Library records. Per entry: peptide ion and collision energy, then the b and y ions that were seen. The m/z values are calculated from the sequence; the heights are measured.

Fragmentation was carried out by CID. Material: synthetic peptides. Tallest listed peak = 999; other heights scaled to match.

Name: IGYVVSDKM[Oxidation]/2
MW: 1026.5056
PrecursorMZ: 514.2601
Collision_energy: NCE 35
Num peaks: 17
166.053 44 y1
171.113 29 b2
294.148 59 y2
334.176 279 b3
409.175 118 y3
429.207 206 y7²⁺
433.245 323 b4
457.718 29 y8²⁺
496.207 999 y4
532.313 176 b5
595.276 999 y5
619.345 29 b6
694.344 426 y6
734.372 59 b7
857.407 162 y7
862.467 176 b8
914.429 162 y8

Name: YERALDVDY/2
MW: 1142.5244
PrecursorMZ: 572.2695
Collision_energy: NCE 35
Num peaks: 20
182.081 240 y1
260.629 30 b4²⁺
293.113 60 b2
297.108 659 y2
374.685 40 b6²⁺
396.177 70 y3
424.219 70 b7²⁺
449.214 70 b3
481.733 999 b8²⁺
490.738 10 y8²⁺
511.203 90 y4
520.251 40 b4
624.288 20 y5
633.336 310 b5
695.325 30 y6
748.362 270 b6
847.431 879 b7
851.426 80 y7
962.458 669 b8
980.468 10 y8

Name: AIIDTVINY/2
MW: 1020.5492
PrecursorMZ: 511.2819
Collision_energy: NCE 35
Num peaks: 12
182.081 609 y1
185.128 130 b2
296.124 969 y2
298.213 80 b3
409.208 549 y3
413.239 100 b4
609.324 100 y5
613.356 769 b6
724.351 180 y6
726.440 999 b7
837.435 330 y7
840.483 839 b8

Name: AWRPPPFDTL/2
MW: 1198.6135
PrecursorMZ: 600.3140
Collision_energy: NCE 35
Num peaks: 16
233.150 60 y2
258.124 50 b2
348.177 20 y3
414.225 999 b3
471.756 20 y8²⁺
484.243 60 b8²⁺
511.278 30 b4
534.767 939 b9²⁺
564.795 20 y9²⁺
592.298 100 y5
689.350 20 y6
786.403 879 y7
852.452 100 b7
942.504 90 y8
967.478 150 b8
1068.526 40 b9

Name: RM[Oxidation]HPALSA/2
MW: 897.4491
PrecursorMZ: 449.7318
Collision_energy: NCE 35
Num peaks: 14
177.087 70 y2
290.171 90 y3
304.144 40 b2
305.150 480 b5²⁺
361.208 20 y4
361.692 999 b6²⁺
371.681 250 y7²⁺
405.208 569 b7²⁺
441.203 529 b3
458.261 200 y5
538.255 10 b4
595.320 10 y6
609.293 250 b5
722.377 110 b6

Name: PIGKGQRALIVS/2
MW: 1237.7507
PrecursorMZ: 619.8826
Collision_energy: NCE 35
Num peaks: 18
211.144 30 b2
268.166 10 b3
396.261 20 b4
453.282 10 b5
461.285 110 b9²⁺
514.814 80 y10²⁺
517.827 410 b10²⁺
567.361 999 b11²⁺
571.356 40 y11²⁺
581.341 10 b6
658.425 10 y6
737.442 20 b7
786.483 10 y7
808.479 20 b8
843.505 130 y8
921.563 60 b9
1028.621 80 y10
1034.647 50 b10

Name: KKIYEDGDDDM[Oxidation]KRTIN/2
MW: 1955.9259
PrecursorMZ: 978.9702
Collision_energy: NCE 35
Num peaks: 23
370.281 77 b3
503.294 192 y4
631.389 77 y5
662.387 154 b5
663.780 154 b11²⁺
777.414 999 b6
778.424 615 y6
834.436 154 b7
850.875 269 y14²⁺
856.401 115 b14²⁺
893.451 307 y7
912.943 653 b15²⁺
914.923 307 y15²⁺
949.463 730 b8
1008.478 538 y8
1064.490 423 b9
1123.505 77 y9
1179.516 500 b10
1180.526 999 y10
1295.553 192 y11
1326.552 77 b11
1424.596 115 y12
1587.659 115 y13

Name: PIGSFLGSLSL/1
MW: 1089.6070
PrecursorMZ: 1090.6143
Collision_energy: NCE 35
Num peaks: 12
355.198 73 b4
502.266 219 b5
589.356 244 y6
615.350 707 b6
672.372 317 b7
736.424 122 y7
759.404 414 b8
823.456 49 y8
872.488 999 b9
880.477 146 y9
959.520 828 b10
993.562 49 y10